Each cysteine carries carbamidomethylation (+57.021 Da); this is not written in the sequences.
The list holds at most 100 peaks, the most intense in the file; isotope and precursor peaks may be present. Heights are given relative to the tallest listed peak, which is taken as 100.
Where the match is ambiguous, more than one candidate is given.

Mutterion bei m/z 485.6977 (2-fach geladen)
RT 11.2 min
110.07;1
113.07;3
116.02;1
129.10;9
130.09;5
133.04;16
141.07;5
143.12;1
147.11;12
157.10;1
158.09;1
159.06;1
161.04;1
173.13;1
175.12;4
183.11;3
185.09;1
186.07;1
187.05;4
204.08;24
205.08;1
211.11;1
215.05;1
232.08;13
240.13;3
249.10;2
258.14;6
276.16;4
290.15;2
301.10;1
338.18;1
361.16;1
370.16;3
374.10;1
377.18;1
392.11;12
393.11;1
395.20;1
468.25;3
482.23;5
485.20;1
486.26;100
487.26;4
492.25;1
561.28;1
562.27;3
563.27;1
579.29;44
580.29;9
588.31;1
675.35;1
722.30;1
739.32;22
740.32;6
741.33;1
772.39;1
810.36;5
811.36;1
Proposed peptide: CACPSGYR
Confidence: near certain
Modifications: only the fixed ones
Formula: C38H59N13O13S2
Theoretical neutral mass: 969.3797 Da
Share of listed intensity explained: 51%
Bonds covered: 7 of 7
Protein: Fibulin-7 (FBLN7, A0A8C0SBQ9)
Species: Canis lupus
Neutral mass: 969.381 Da
Residues whose order the peaks leave open: none
Matched peaks: 175.12 y1 | 338.18 y2 | 395.20 y3 | 482.23 y4 | 579.29 y5 | 290.15 y5++ | 739.32 y6 | 370.16 y6++ | 810.36 y7 | 232.08 b2 | 392.11 b3 | 158.09 y1-NH3 | 561.28 y5-H2O | 562.27 y5-NH3 | 722.30 y6-NH3 | 361.16 y6-H2O++ | 374.10 b3-H2O | 133.04 a1 | 204.08 a2 | 157.10 int(PS-CO) | 185.09 int(PS) | 205.08 a2 M+1 | 393.11 b3 M+1 | 563.27 y5-NH3 M+1 | 580.29 y5 M+1 | 740.32 y6 M+1 | 741.33 y6 M+2 | 811.36 y7 M+1

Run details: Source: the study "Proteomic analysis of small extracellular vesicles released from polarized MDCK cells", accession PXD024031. Sample organism: Canis lupus familiaris. Conditions of this sample: strain: MDCK; material: small extracellular vesicles (100,000 g pellet) from conditioned medium; medium: culture medium without fetal bovine serum. Proteins were proteolysed with trypsin. Note that the instrument was Q Exactive.